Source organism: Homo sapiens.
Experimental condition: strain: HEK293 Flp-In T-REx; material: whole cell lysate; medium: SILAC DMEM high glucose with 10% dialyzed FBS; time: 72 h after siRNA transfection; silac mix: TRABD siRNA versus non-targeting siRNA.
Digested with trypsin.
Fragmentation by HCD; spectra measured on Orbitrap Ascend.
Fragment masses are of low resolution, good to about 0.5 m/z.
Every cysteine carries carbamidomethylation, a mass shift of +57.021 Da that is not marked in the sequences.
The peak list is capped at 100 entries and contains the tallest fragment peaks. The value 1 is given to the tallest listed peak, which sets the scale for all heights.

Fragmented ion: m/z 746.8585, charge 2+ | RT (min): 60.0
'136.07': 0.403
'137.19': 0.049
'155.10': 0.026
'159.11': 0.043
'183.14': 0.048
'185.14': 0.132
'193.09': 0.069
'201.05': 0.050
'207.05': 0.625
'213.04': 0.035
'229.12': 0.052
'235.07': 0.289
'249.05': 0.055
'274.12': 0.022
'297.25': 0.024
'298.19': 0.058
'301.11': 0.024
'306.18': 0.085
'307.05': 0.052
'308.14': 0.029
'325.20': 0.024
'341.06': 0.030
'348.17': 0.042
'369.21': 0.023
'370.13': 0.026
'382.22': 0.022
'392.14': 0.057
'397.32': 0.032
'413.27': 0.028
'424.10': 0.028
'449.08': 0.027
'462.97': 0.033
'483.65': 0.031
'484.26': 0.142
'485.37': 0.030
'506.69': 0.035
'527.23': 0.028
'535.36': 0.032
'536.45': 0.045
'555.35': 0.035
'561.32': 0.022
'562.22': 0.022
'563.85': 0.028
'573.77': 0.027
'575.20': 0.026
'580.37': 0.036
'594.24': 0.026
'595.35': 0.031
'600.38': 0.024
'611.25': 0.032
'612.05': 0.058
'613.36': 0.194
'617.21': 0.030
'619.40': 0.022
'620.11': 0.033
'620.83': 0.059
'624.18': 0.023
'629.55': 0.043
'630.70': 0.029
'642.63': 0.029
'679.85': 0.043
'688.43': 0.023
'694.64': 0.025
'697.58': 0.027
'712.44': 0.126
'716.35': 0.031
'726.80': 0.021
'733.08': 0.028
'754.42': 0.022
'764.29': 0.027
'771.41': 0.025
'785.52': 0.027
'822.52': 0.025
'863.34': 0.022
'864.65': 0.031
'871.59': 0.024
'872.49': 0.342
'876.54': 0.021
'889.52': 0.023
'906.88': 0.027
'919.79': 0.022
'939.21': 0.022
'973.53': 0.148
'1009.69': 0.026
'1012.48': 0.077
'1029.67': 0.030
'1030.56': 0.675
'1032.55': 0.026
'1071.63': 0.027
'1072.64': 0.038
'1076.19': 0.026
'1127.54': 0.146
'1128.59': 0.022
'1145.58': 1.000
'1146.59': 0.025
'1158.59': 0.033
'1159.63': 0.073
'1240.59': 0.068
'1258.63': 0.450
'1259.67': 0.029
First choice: AYLDGTCVEWLR(+10)
Chance of being right: 0.99
Alternative assignments: none found
Monoisotopic mass: 1491.7056 Da
Explained intensity: 67%
Bond coverage: 10 of 11
Protein: HLA class I histocompatibility antigen, A alpha chain (HLA-A, P04439)
Protein positions: 182-193
Measured neutral mass: 1491.702 Da
Residues the ladder does not order: A1-Y2
Assignments: {"imm(Y)": 136.07, "imm(W)": 159.11, "y1": 185.14, "a2": 207.05, "b2": 235.07, "y2": 298.19, "b3": 348.17, "y3": 484.26, "y3 iso1": 485.37, "y4-H2O": 595.35, "y4": 613.36, "y5": 712.44, "y6": 872.49, "y7": 973.53, "y8-H2O": 1012.48, "y8": 1030.56, "y9-H2O": 1127.54, "y9": 1145.58, "y9 iso1": 1146.59, "y10-H2O": 1240.59, "y10": 1258.63, "y10 iso1": 1259.67}